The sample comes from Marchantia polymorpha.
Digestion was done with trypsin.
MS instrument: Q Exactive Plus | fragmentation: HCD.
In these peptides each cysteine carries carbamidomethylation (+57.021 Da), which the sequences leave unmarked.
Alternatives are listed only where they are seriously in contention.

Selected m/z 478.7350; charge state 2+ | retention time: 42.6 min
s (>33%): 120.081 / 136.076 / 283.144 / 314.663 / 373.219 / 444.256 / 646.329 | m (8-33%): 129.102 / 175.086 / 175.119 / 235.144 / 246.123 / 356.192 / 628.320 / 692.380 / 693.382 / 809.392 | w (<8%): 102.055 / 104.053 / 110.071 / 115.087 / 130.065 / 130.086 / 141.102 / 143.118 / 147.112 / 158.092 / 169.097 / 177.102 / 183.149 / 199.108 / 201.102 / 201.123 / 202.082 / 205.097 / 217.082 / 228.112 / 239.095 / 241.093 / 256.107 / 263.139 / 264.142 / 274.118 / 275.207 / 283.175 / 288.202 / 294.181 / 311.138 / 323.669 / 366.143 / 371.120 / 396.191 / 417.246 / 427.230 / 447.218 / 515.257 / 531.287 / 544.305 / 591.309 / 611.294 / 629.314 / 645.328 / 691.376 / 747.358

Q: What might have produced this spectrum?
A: FYW(+15.99)APTR 90%

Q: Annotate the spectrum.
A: 175.119 -> y1 | 373.219 -> y3 | 444.256 -> y4 | 646.329 -> y5 | 323.669 -> y5 2+ | 809.392 -> y6 | 311.138 -> b2 | 158.092 -> y1-NH3 | 356.192 -> y3-NH3 | 427.230 -> y4-NH3 | 628.320 -> y5-H2O | 314.663 -> y5-H2O 2+ | 396.191 -> y6-H2O 2+ | 283.144 -> a2 | 141.102 -> internal AP-CO | 169.097 -> internal AP | 199.108 -> internal PT | 246.123 -> internal W(+15.99)A-CO | 274.118 -> internal W(+15.99)A | 366.143 -> internal YW(+15.99) | 120.081 -> F immonium | 136.076 -> Y immonium

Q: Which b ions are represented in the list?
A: b2.